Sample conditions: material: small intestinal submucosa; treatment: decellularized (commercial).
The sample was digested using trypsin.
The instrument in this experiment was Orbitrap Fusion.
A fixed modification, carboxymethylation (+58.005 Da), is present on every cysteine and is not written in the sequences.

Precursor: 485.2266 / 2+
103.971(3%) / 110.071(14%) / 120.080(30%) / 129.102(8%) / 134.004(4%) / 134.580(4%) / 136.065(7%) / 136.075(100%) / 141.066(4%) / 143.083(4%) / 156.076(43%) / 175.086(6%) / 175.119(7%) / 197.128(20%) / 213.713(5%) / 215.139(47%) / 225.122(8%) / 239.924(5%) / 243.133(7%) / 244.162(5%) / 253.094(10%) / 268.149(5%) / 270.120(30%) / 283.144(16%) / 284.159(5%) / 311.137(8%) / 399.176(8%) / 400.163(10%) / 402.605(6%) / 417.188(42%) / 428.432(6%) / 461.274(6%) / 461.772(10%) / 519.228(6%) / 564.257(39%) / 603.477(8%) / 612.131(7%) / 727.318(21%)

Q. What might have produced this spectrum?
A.
  ELYFFNH - confident, 99%

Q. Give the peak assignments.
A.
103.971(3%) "none" / 110.071(14%) "Imm-H" / 120.080(30%) "Imm-F" / 129.102(8%) "none" / 134.004(4%) "none" / 134.580(4%) "none" / 136.065(7%) "none" / 136.075(100%) "Imm-Y" / 141.066(4%) "none" / 143.083(4%) "none" / 156.076(43%) "y1" / 175.086(6%) "none" / 175.119(7%) "none" / 197.128(20%) "none" / 213.713(5%) "none" / 215.139(47%) "a2" / 225.122(8%) "b2-H2O" / 239.924(5%) "none" / 243.133(7%) "b2" / 244.162(5%) "none" / 253.094(10%) "y2-NH3" / 268.149(5%) "none" / 270.120(30%) "y2" / 283.144(16%) "int YF-CO" / 284.159(5%) "none" / 311.137(8%) "int YF" / 399.176(8%) "y3-H2O" / 400.163(10%) "y3-NH3" / 402.605(6%) "none" / 417.188(42%) "y3" / 428.432(6%) "none" / 461.274(6%) "none" / 461.772(10%) "none" / 519.228(6%) "none" / 564.257(39%) "y4" / 603.477(8%) "none" / 612.131(7%) "none" / 727.318(21%) "y5"

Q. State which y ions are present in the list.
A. y1, y2, y3, y4 and y5.